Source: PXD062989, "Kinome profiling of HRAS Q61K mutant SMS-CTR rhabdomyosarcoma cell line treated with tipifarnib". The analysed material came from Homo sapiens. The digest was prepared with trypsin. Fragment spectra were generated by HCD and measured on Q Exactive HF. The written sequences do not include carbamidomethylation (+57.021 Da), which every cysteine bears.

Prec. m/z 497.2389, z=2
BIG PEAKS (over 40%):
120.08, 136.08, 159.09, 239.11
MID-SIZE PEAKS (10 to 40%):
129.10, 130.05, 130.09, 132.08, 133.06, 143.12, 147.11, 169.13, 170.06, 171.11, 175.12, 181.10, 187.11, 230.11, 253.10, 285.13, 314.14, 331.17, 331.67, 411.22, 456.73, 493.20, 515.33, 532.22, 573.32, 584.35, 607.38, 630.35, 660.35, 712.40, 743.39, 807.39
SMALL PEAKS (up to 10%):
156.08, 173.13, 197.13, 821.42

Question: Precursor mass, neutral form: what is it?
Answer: It is 992.463 Da, since (m/z − 1.00728) × 2 gives that value.

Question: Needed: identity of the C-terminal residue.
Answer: K, lysine.

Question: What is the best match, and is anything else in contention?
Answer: WM(ox)SPESLK [99%]

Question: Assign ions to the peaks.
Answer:
159.09 Imm-W
147.11 y(1)
129.10 y(1)-H2O
660.35 y(6)
573.32 y(5)
130.09 y(1)-NH3
743.39 y(7)-CH4SO
807.39 y(7)

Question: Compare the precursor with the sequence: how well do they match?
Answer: theoretical_mz=497.2391; error=-0.5 ppm.

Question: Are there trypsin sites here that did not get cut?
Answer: No, none.

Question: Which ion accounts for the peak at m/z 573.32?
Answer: The ion y(5) accounts for m/z 573.32: the last 5 residues (PESLK), charge 1+.